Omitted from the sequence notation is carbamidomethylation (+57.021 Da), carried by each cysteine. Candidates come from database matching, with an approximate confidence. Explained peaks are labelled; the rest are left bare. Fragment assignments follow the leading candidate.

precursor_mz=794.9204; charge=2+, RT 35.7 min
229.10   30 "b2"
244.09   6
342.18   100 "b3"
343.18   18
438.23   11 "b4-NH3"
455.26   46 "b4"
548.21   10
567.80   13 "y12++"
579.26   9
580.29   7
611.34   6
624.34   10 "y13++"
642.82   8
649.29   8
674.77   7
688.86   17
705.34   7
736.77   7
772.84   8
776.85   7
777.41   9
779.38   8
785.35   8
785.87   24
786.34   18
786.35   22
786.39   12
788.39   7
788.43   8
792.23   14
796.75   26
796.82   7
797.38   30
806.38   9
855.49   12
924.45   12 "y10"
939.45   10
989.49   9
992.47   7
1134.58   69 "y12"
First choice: NNIIPIGVTSMSAGSK [90%]
Elemental formula: C67H117N19O23S | Precursor error: -1.8 ppm | Matched intensity: 45% | Bond coverage: 4 of 15 | Precursor neutral mass: 1587.826 Da | Order not shown by the fragments: P5-I6, G7-K16

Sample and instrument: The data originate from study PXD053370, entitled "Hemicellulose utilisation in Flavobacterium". Organism: Flavobacterium sp. F52. Recorded for this sample: material: whole cells; medium: minimal A medium with glucose. The peptides come from proteins digested with trypsin. The data come from Orbitrap Fusion.